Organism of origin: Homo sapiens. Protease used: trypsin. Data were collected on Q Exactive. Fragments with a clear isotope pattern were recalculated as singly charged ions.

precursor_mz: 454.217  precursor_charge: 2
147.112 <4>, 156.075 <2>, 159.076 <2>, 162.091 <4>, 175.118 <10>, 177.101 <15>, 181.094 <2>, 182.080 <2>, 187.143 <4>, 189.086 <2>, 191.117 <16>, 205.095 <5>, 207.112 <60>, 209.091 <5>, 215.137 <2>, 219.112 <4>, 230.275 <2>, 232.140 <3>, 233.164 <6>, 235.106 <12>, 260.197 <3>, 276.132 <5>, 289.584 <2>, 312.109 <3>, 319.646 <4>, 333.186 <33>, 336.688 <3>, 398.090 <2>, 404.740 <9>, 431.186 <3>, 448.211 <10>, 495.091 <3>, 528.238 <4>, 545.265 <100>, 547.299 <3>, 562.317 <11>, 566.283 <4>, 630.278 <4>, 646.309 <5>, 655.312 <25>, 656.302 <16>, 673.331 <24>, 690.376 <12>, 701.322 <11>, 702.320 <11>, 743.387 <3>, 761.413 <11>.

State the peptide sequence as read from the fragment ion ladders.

The precursor sits at m/z 454.217 with charge 2+, so the neutral mass is 906.419 Da.

From a start of water plus a proton (19.018), the y ions read from the C-terminal end:
y1 175.118: +156.100 = R
y2 232.140: +57.022 = G
y3 333.186: +101.046 = T
y4 448.211: +115.025 = D
y5 545.265: +97.054 = P
MH+ exceeds the last y ion by 362.16, corresponding to a stretch that the mass alone does not identify

Together the steps give [gap 362.16]PDTGR, with each open stretch written as its mass.

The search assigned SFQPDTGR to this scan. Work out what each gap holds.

SFQ accounts for the 362.16 gap (calc. 362.159).
The peptide's calculated mass is 906.420 Da.

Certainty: very strong, 99%
Assigned peaks: 159.076 is internal TG; 175.118 is y1+; 207.112 is a2+; 232.140 is y2+; 235.106 is b2+; 276.132 is internal FQ; 333.186 is y3+; 431.186 is y4-NH3+; 448.211 is y4+; 528.238 is y5-NH3+; 545.265 is y5+; 655.312 is y6-H2O+; 656.302 is y6-NH3+